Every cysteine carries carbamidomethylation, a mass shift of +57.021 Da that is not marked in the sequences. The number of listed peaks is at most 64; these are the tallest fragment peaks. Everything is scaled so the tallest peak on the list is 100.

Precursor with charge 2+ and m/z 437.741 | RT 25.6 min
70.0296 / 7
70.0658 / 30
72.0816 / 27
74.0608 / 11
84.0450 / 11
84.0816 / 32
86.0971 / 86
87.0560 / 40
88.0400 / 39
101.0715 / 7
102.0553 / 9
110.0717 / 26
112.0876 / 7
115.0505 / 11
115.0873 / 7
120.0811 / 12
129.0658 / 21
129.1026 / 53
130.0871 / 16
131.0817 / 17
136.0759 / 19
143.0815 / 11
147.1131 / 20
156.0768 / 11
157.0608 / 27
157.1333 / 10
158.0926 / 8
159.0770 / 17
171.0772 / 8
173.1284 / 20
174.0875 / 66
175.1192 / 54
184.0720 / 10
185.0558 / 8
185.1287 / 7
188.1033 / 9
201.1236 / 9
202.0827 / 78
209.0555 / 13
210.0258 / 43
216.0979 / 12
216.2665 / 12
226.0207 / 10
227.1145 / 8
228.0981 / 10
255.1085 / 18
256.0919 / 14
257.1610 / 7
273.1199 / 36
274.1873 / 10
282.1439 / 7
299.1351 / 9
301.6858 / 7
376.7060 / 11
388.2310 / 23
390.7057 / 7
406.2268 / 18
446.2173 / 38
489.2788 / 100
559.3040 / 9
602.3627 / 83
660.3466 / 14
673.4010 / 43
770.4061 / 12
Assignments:
y1 175.1192
y2 274.1873
y3 388.2310
y4 489.2788
y5 602.3627
y5(2+) 301.6858
y6 673.4010
b2 202.0827
b3 273.1199
y1-NH3 158.0926
y2-NH3 257.1610
b2-H2O 184.0720
b2-NH3 185.0558
b3-H2O 255.1085
b3-NH3 256.0919
a1 87.0560
a2 174.0875
internal SA-CO 131.0817
internal AL-CO 157.1333
internal SA 159.0770
internal AL 185.1287
internal TN-CO 188.1033
internal TN 216.0979
imm V 72.0816
imm T 74.0608
imm L/I 86.0971
imm R-NH3 112.0876
Sequences that fit: {"NSALTNVR": 0.99}
Molecular formula: C35H63N13O13; Theoretical neutral mass: 873.4668 Da; Matched intensity: 56%; Bond coverage: 6 of 7; Organism: Ectocarpus siliculosus; Observed mass: 873.467 Da; Order taken from the database: N1-S2

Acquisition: Derived from Ectocarpus siliculosus. Recorded for this sample: strain: Ec32; material: histones from isolated nuclei; extract: acid-extracted histones, SDS-PAGE gel band, protease digest. Cleavage enzyme: trypsin. Instrument: Q Exactive HF-X; fragmentation: HCD.